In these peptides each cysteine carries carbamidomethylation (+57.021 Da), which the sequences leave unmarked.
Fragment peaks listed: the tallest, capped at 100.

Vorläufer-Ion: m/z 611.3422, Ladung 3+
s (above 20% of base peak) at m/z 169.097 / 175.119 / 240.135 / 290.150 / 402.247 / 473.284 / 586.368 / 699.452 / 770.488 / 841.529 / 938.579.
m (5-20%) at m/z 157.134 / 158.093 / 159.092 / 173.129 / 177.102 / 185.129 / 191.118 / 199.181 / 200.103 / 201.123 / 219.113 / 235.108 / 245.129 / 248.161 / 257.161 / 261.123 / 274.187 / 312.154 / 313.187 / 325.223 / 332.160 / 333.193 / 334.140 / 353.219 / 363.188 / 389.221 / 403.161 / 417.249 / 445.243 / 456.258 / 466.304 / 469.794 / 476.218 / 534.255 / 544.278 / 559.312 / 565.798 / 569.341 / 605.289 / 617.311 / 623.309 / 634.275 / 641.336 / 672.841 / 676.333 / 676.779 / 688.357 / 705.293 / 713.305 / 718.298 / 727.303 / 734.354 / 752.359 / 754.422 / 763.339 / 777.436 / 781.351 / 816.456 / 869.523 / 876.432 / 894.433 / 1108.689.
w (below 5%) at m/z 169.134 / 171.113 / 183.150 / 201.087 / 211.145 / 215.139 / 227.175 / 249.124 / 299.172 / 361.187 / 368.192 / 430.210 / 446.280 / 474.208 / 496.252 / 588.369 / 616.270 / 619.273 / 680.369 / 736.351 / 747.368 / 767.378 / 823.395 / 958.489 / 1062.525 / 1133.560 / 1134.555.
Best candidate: AAFADFTGLPAALLAQVR
Reliability: 99%
Modified residues: none; Calculated monoisotopic mass: 1830.9992 Da; Precursor mass error: +3.0 ppm; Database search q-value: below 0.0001; Source protein: 3-hydroxybenzoate 6-hydroxylase (nahG, Q5LQI0); Neutral mass: 1831.005 Da
Marked peaks: 175.119 y1 | 274.187 y2 | 402.247 y3 | 473.284 y4 | 586.368 y5 | 699.452 y6 | 770.488 y7 | 841.529 y8 | 938.579 y9 | 469.794 y9(2+) | 1108.689 y11 | 290.150 b3 | 361.187 b4 | 476.218 b5 | 781.351 b8 | 894.433 b9 | 1062.525 b11 | 1133.560 b12 | 158.093 y1-NH3 | 257.161 y2-NH3 | 456.258 y4-NH3 | 569.341 y5-NH3 | 763.339 b8-H2O | 876.432 b9-H2O | 333.193 a4 | 157.134 int AL-CO | 169.097 int PA | 171.113 int GL | 183.150 int LP-CO | 185.129 int AL | 191.118 int AF-CO | 199.181 int LL-CO | 200.103 int AQ | 211.145 int LP | 219.113 int AF | 227.175 int LL | 240.135 int PAA | 249.124 int FT | 299.172 int AQV | 313.187 int LAQ | 334.140 int FAD | 353.219 int LPAA | 466.304 int PAALL | 1134.555 b12 isotope

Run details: The study covers Alteromonas macleodii and Ruegeria pomeroyi DSS-3. Experimental condition: strain: DSS-3; material: cells; medium: glucose + acetate. The proteins had been digested by trypsin. The data come from Orbitrap Fusion.